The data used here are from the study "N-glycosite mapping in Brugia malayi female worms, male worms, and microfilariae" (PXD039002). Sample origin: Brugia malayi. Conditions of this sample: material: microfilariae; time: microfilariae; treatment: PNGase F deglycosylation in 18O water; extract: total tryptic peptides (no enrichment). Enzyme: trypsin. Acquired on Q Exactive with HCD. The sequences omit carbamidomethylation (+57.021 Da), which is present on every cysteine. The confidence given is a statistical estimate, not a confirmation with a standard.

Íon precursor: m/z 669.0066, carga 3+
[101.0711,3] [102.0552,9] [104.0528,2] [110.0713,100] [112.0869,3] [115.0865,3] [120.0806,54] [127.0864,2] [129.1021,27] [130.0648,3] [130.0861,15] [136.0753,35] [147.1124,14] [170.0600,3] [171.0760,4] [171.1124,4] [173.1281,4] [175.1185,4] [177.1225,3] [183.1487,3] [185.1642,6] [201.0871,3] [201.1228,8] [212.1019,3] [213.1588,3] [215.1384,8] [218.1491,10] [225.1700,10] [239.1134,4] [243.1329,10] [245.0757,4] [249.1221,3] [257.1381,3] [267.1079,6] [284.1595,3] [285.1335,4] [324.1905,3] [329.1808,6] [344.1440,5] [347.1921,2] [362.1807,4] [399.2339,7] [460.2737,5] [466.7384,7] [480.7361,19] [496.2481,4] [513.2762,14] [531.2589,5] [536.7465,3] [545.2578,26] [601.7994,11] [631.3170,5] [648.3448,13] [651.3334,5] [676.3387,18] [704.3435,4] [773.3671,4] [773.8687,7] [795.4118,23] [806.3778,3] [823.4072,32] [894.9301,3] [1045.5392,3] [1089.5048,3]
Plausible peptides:
1. RIENYFHELVEDIEAK (high)
Precursor mass error: +1.4 ppm
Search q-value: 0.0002
Order not shown by the fragments: R1-E3, E11-D12
Annotation: 147.11 -> y1+, 218.15 -> y2+, 347.19 -> y3+, 460.27 -> y4+, 704.34 -> y6+, 1045.54 -> y9+, 399.23 -> b3+, 513.28 -> b4+, 676.34 -> b5+, 823.41 -> b6+, 480.74 -> b7++, 1089.50 -> b8+, 545.26 -> b8++, 601.80 -> b9++, 651.33 -> b10++, 773.37 -> b12++, 129.10 -> y1-H2O+, 130.09 -> y1-NH3+, 201.12 -> y2-NH3+, 329.18 -> y3-H2O+, 127.09 -> b2-NH3++, 496.25 -> b4-NH3+, 806.38 -> b6-NH3+, 536.75 -> b8-NH3++, 648.34 -> a5+, 795.41 -> a6+, 185.16 -> LV-CO internal, 201.09 -> EA internal, 213.16 -> LV internal, 215.14 -> IE-CO internal, 239.11 -> HE-CO internal, 243.13 -> IE internal, 245.08 -> ED internal, 257.14 -> FH-CO internal, 267.11 -> HE internal, 285.13 -> FH internal, 344.14 -> VED internal, 102.06 -> immonium E, 110.07 -> immonium H, 112.09 -> immonium R-NH3, 120.08 -> immonium F, 136.08 -> immonium Y, 773.87 -> b12++ 13C